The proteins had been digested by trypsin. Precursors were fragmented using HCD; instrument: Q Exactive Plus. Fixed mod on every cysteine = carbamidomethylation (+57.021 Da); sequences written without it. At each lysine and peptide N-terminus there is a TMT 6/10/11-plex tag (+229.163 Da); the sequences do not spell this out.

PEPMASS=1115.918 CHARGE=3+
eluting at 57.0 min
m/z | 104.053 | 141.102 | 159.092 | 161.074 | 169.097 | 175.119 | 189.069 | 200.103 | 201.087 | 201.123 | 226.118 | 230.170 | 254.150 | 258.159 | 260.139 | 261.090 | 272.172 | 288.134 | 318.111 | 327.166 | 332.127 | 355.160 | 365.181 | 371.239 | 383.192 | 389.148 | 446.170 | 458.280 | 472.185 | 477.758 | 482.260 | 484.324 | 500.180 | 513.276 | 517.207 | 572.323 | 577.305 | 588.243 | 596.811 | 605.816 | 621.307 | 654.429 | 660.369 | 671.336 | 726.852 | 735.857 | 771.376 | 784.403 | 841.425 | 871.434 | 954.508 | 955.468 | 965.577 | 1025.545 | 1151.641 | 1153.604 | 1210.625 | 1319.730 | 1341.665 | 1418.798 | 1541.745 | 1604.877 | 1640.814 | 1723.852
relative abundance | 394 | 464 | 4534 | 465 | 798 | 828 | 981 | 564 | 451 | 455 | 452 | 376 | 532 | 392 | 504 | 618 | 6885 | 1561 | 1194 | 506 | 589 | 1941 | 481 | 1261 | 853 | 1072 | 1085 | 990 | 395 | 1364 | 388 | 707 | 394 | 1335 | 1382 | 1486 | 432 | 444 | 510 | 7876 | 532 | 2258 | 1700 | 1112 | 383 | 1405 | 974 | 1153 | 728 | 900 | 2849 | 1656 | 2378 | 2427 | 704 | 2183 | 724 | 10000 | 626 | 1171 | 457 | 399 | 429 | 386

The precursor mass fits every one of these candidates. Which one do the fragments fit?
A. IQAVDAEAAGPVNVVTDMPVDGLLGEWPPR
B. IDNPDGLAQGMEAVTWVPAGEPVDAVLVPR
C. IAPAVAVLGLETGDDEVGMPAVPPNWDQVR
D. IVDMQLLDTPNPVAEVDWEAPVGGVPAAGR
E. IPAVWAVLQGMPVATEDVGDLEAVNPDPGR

Answer: B
Count the b and y ions that match: 2 for A, 22 for B, 1 for C, 1 for D and 1 for E.

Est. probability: 0.99
Assignments:
1319.730	y_13
272.172	y_2
159.092	imm(W)
954.508	b_7
1025.545	b_8
965.577	y_9
654.429	y_6
1153.604	b_9
355.160	internal PAGE
660.369	y_13++
288.134	internal TW
572.323	b_3
371.239	y_3
318.111	internal GME
1418.798	y_14
784.403	b_5
446.170	internal QGME
389.148	internal GMEA
458.280	b_2
189.069	internal GM
383.192	internal PDGL
175.119	y_1
169.097	internal PA
841.425	b_6
1210.625	b_10
484.324	y_4
1151.641	y_11
1341.665	b_11
261.090	internal ME
332.127	internal MEA
200.103	internal AQ
260.139	internal TW-CO
161.074	internal GM-CO
141.102	internal PA-CO
1541.745	b_13
201.123	internal VT
226.118	internal PAG
201.087	internal EA
1640.814	b_14
1604.877	y_15
104.053	imm(M)
482.260	internal PVDAV
1723.852	b_15-H2O
230.170	intact tag